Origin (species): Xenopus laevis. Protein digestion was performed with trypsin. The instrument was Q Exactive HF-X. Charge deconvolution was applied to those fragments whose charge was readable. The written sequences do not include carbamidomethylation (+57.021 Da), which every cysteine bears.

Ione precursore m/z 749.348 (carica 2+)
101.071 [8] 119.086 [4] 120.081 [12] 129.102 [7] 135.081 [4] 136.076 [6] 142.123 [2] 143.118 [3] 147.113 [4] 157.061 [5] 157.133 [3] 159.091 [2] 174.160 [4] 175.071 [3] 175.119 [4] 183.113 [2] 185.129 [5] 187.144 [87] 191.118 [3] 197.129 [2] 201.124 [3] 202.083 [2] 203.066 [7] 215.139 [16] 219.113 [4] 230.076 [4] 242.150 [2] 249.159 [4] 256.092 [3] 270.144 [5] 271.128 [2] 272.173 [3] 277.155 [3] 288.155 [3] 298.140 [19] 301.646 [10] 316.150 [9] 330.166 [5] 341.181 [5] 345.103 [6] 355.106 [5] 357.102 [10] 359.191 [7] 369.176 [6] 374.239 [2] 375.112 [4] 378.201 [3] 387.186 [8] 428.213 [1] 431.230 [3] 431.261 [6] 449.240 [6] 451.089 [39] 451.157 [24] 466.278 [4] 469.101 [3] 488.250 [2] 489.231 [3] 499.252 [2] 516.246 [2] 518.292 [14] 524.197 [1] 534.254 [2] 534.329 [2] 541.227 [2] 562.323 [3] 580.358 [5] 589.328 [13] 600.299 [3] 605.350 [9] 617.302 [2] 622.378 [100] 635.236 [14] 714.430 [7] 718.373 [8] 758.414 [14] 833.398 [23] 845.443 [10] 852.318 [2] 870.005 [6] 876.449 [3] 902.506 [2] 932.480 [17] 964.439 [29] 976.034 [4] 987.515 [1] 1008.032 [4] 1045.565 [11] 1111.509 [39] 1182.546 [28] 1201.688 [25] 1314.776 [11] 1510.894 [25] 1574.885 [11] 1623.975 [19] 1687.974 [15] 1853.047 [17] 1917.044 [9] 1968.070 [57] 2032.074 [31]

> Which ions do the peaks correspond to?
mz,ion
147.113,y1
374.239,y3
431.261,y4
518.292,y5
589.328,y6
718.373,y7
833.398,y8
964.439,y9
1111.509,y10
1182.546,y11
203.066,b2
316.150,b3
387.186,b4
534.254,b5
129.102,y1-H2O
298.140,b3-H2O
369.176,b4-H2O
516.246,b5-H2O
175.071,a2
288.155,a3
359.191,a4
120.081,imm(F)

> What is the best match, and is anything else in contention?
* N(deam)SIAFMDEASGNLK - 0.99

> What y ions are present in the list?
y1, y3, y4, y5, y6, y7, y8, y9, y10 and y11.

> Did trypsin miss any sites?
No.